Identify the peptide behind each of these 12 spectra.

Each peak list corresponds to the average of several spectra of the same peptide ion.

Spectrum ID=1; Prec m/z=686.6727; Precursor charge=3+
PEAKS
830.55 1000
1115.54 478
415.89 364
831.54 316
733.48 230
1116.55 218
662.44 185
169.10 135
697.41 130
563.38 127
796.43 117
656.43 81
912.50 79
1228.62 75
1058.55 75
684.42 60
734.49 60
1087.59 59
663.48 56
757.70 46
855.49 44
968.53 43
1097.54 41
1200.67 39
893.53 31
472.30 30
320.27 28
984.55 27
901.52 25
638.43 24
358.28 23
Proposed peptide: MEHIGEVDFGIPAVDMGLK, probability 0.90
Chemical formula: C91H144N22O28S2
Fragment matches:
y(8)^2: 415.89
y(9)^2: 472.30
y(5): 563.38
y(6): 662.44
b(6): 697.41
y(7): 733.48
y(7) M+1: 734.49
b(7): 796.43
y(8): 830.55
y(8) M+1: 831.54
b(8)-H2O: 893.53
b(9): 1058.55
b(10)-H2O: 1097.54
b(10): 1115.54
b(10) M+1: 1116.55
b(11): 1228.62

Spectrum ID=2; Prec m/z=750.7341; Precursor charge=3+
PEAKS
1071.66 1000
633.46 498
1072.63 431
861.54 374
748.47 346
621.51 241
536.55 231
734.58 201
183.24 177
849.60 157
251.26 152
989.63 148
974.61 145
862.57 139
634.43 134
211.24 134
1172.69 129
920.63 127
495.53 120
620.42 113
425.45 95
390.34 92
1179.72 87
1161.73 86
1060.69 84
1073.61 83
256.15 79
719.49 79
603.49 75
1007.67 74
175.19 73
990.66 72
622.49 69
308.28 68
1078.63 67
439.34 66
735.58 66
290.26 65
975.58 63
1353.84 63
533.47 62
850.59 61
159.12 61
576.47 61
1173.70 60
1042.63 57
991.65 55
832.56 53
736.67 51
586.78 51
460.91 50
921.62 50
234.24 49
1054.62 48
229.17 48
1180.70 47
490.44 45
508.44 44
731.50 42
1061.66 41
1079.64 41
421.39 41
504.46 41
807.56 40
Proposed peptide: LHGLSLIDASATPLLDGWSQR, probability 0.99
Chemical formula: C100H160N28O31 | Source protein: Probable glutathione S-transferase BZ2 (BZ2, P50472) | Taxon: Zea mays
Fragment matches:
Imm-W: 159.12
y(1): 175.19
b(4)^2: 211.24
b(2): 251.26
b(3)-H2O: 290.26
b(3): 308.28
y(3): 390.34
b(4): 421.39
b(8)^2: 425.45
b(9)^2: 460.91
b(5)-H2O: 490.44
b(10)-H2O^2: 495.53
b(10)^2: 504.46
b(5): 508.44
y(9)^2: 536.55
y(4): 576.47
b(6)-H2O: 603.49
b(6): 621.51
y(5): 633.46
y(5) M+1: 634.43
y(6)-NH3: 731.50
b(7): 734.58
b(7) M+1: 735.58
y(6): 748.47
b(8): 849.60
b(8) M+1: 850.59
y(7): 861.54
y(7) M+1: 862.57
b(9): 920.63
b(9) M+1: 921.62
y(8): 974.61
y(8) M+1: 975.58
b(10)-H2O: 989.63
b(10)-H2O M+1: 990.66
b(10): 1007.67
y(9)-NH3: 1054.62
y(9): 1071.66
y(9) M+1: 1072.63
b(11): 1078.63
b(11) M+1: 1079.64
b(12)-H2O: 1161.73
y(10): 1172.69
y(10) M+1: 1173.70
b(12): 1179.72
b(12) M+1: 1180.70

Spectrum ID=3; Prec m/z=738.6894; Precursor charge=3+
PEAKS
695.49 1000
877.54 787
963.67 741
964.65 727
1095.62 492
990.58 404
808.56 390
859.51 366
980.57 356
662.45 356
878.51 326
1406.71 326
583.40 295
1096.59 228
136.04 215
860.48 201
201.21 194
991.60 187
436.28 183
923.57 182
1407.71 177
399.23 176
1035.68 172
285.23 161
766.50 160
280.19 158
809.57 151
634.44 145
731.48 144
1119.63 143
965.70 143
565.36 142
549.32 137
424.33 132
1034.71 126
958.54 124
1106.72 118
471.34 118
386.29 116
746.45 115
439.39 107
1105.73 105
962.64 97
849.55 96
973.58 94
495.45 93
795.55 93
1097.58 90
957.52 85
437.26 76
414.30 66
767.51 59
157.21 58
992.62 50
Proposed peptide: LTFHYSQLEDGDIIC[Carbamidomethyl]FQK, probability 0.99
Chemical formula: C100H148N24O31S
Fragment matches:
Imm-Y: 136.04
b(7)^2: 439.39
a(4): 471.34
y(4)-NH3: 565.36
a(5): 634.44
b(5): 662.45
y(5): 695.49
b(6)-H2O: 731.48
y(6): 808.56
y(6) M+1: 809.57
a(7) or y(14)-H2O^2: 849.55
b(7)-H2O: 859.51
b(7): 877.54
b(7) M+1: 878.51
y(7): 923.57
a(8) or y(8)-H2O: 962.64
b(8)-NH3: 973.58
y(8): 980.57
b(8): 990.58
b(8) M+1: 991.60
b(17)^2: 1034.71
y(9): 1095.62
y(9) M+1: 1096.59
b(9): 1119.63
b(12): 1406.71
b(12) M+1: 1407.71

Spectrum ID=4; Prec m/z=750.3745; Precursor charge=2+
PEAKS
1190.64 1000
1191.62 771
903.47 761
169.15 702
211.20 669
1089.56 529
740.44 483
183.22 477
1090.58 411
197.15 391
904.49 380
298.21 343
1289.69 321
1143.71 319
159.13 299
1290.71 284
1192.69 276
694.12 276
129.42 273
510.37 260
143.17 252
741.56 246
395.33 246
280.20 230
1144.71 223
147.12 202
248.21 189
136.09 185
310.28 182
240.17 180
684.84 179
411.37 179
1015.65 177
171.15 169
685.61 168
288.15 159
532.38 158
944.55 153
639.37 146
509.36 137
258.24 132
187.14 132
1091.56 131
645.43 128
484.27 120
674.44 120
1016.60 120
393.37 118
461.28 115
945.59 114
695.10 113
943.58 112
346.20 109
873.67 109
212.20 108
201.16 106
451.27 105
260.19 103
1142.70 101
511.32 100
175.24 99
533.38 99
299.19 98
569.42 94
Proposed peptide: LPVTWYTEDFTK, probability 0.99
Chemical formula: C72H102N14O21
Fragment matches:
Imm-Y: 136.09
y(1): 147.12
Imm-W: 159.13
a(2): 183.22
b(2): 211.20
y(2): 248.21
b(3): 310.28
b(4)-H2O: 393.37
y(3): 395.33
b(4): 411.37
y(4): 510.37
y(4) M+1: 511.32
a(5): 569.42
y(5): 639.37
y(10)^2: 645.43
y(11)^2: 694.12
y(6): 740.44
y(7): 903.47
y(7) M+1: 904.49
y(8): 1089.56
y(8) M+1: 1090.58
y(9): 1190.64
y(9) M+1: 1191.62
y(10): 1289.69
y(10) M+1: 1290.71

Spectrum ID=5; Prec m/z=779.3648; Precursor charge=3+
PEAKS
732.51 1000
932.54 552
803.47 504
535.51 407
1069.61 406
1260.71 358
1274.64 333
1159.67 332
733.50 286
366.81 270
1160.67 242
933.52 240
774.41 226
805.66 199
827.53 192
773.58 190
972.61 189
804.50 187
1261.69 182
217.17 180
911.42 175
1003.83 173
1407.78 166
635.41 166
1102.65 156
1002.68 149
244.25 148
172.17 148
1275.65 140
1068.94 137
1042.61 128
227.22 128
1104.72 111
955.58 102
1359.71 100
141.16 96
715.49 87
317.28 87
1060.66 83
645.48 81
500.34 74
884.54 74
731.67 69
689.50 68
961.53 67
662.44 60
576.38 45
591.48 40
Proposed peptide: QAMGQFEHFTGGIEAPESLMR, probability 0.99
Chemical formula: C101H154N28O32S2
Fragment matches:
a(2): 172.17
y(6)^2: 366.81
y(5): 635.41
y(6)-NH3: 715.49
y(6): 732.51
y(6) M+1: 733.50
b(7)-H2O: 774.41
y(7): 803.47
y(7) M+1: 804.50
b(8)-H2O or y(16)^2: 911.42
y(8): 932.54
y(8) M+1: 933.52
y(18)^2: 1003.83
y(19)^2: 1068.94
y(10): 1102.65
y(20)^2: 1104.72
y(11): 1159.67
y(11) M+1: 1160.67
y(12): 1260.71
y(12) M+1: 1261.69
y(13): 1407.78

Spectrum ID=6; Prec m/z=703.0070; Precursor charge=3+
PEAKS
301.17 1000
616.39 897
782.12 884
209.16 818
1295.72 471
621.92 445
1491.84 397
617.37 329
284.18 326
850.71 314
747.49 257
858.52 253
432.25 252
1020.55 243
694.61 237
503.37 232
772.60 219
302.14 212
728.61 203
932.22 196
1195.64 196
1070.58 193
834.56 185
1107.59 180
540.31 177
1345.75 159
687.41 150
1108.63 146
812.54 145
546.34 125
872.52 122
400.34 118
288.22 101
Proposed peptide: LMYHAPVTSSYHQSTWAK, probability 0.90
Chemical formula: C96H139N25O27S
Fragment matches:
b(5): 616.39
b(5) M+1: 617.37
y(16)^3: 621.92
b(12)^2: 694.61
y(14)^2: 782.12
b(7): 812.54
y(15)^2: 850.71
y(16)^2: 932.22
y(8): 1020.55
y(9): 1107.59
y(9) M+1: 1108.63
y(11): 1295.72
y(13): 1491.84

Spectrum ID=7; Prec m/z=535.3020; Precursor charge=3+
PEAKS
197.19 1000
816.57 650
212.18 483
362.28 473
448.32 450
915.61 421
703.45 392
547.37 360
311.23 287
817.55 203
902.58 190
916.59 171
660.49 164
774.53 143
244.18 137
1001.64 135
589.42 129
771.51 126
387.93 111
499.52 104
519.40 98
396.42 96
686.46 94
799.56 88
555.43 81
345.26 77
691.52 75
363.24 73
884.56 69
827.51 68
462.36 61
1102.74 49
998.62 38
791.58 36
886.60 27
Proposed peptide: QLPNVHVLNQVTNK, probability 0.90
Chemical formula: C70H118N22O21
Fragment matches:
y(2)-NH3: 244.18
a(3): 311.23
y(3): 362.28
y(3) M+1: 363.24
b(9)-H2O^2: 499.52
y(5): 589.42
y(6)-NH3: 686.46
y(6): 703.45
b(7)-NH3: 771.51
y(7)-NH3: 799.56
y(7): 816.57
y(7) M+1: 817.55
b(8)-NH3: 884.56
y(8): 915.61
y(8) M+1: 916.59
b(9)-NH3: 998.62

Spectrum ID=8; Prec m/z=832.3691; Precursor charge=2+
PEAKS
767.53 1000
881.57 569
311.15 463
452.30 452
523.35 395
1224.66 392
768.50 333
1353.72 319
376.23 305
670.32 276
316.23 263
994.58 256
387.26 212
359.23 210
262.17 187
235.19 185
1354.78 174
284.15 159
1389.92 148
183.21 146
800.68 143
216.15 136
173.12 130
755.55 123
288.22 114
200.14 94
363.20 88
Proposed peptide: M[Oxidation]YEDDINPFAAFSK, probability 0.99
Chemical formula: C75H106N16O25S
Fragment matches:
y(2)-H2O: 216.15
b(2): 311.15
y(3)-H2O: 363.20
y(4): 452.30
y(5): 523.35
b(5) or y(6): 670.32
y(7): 767.53
y(7) M+1: 768.50
y(8): 881.57
y(9): 994.58
y(11): 1224.66
y(12): 1353.72
y(12) M+1: 1354.78

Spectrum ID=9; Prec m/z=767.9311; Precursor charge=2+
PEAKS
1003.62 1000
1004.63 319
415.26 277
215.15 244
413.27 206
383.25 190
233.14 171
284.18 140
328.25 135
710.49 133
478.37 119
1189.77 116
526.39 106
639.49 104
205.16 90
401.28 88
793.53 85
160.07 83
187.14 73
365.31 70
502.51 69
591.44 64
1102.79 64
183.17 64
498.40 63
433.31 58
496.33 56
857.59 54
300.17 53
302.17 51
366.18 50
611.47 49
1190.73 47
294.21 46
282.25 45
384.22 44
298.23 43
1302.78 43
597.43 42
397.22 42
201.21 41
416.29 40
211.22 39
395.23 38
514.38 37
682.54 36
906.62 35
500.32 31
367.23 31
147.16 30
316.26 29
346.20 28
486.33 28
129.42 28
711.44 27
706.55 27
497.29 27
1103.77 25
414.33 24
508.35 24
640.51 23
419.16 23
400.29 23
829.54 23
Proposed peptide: MTLSVPLSDILAFK, probability 0.99
Chemical formula: C71H119N15O20S
Fragment matches:
y(1): 147.16
a(2): 205.16
b(2)-H2O: 215.15
b(2): 233.14
y(2): 294.21
b(3)-H2O: 328.25
b(3): 346.20
y(3): 365.31
b(4)-H2O: 415.26
b(4): 433.31
y(4): 478.37
y(9)^2: 502.51
b(5)-H2O: 514.38
y(5): 591.44
b(6)-H2O: 611.47
y(6): 706.55
y(7): 793.53
b(8): 829.54
y(8): 906.62
y(9): 1003.62
y(9) M+1: 1004.63
y(10): 1102.79
y(10) M+1: 1103.77
y(11): 1189.77
y(11) M+1: 1190.73
y(12): 1302.78

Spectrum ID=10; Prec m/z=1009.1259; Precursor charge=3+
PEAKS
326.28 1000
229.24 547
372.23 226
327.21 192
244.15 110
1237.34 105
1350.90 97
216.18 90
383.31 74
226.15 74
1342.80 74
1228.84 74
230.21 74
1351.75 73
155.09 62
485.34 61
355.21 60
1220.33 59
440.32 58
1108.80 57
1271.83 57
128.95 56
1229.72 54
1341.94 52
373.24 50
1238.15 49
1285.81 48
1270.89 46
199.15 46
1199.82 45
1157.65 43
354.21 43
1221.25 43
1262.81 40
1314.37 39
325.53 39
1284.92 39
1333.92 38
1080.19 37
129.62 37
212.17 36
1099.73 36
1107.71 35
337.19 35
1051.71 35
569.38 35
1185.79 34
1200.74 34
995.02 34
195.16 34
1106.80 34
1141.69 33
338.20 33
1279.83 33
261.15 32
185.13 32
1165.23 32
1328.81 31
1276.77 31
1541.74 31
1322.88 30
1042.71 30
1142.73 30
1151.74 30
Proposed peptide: NEQLTANYLLDHMHEFDNDDGLGGPPL, probability 0.90
Chemical formula: C131H193N35O46S
Fragment matches:
a(2): 216.18
b(2)-H2O: 226.15
y(2): 229.24
b(2): 244.15
y(3): 326.28
b(3)-H2O: 354.21
b(3)-NH3: 355.21
b(3): 372.23
b(3) M+1: 373.24
y(4): 383.31
y(5): 440.32
b(4): 485.34
b(5)-NH3: 569.38
b(21)^2: 1237.34
b(24)^2: 1350.90

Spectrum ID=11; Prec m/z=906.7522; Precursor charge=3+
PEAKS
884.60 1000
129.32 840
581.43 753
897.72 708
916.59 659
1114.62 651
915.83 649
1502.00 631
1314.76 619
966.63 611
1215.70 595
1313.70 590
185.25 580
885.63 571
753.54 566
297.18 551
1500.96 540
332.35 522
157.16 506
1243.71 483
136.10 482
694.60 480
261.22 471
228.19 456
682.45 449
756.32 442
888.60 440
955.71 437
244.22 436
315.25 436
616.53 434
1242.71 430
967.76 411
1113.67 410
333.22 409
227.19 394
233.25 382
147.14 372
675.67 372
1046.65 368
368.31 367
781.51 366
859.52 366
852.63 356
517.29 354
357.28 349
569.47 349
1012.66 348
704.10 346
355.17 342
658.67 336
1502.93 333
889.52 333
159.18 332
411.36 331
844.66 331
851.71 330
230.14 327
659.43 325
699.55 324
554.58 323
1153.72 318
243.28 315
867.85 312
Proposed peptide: LNSVLEMTPSGDC[Carbamidomethyl]VTTEMATPEAHK, probability 0.99
Chemical formula: C112H184N30O42S3
Fragment matches:
y(1): 147.14
b(2): 228.19
b(3): 315.25
y(5): 581.43
y(6): 682.45
y(7): 753.54
b(16)-H2O^2: 844.66
y(16)^2: 867.85
y(8): 884.60
y(8) M+1: 885.63
b(8): 888.60
y(18)^2: 966.63
y(10): 1114.62
y(11): 1215.70
y(12): 1314.76

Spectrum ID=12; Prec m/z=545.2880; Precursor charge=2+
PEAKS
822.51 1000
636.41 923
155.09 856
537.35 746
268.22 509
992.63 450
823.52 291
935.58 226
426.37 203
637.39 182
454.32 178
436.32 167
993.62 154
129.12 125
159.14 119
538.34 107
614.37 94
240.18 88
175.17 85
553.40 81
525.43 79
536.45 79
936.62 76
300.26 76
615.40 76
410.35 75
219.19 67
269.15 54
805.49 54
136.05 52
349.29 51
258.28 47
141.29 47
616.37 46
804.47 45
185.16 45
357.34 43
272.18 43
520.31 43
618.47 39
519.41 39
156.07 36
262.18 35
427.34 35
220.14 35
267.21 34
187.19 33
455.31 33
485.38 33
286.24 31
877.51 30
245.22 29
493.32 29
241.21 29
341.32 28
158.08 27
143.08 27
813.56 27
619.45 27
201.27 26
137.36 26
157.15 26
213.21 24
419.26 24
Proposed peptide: PGLWVTSSSR, probability 0.99
Chemical formula: C48H76N14O15
Fragment matches:
b(2): 155.09
y(1)-NH3: 158.08
Imm-W: 159.14
y(1): 175.17
a(3): 240.18
y(2)-NH3: 245.22
y(2): 262.18
b(3): 268.22
y(3): 349.29
y(4)-NH3: 419.26
a(4): 426.37
y(4) or b(4)-H2O: 436.32
b(4): 454.32
b(4) M+1: 455.31
y(5)-H2O: 519.41
y(5)-NH3: 520.31
a(5): 525.43
y(5): 537.35
y(5) M+1: 538.34
b(5): 553.40
y(6)-H2O: 618.47
y(6): 636.41
y(6) M+1: 637.39
y(7)-H2O: 804.47
y(7)-NH3: 805.49
y(7): 822.51
y(7) M+1: 823.52
y(8): 935.58
y(8) M+1: 936.62
y(9): 992.63
y(9) M+1: 993.62

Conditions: Species of origin: Zea mays. Acquired with HCD fragmentation. Expect fragment mass errors of up to 0.5 m/z.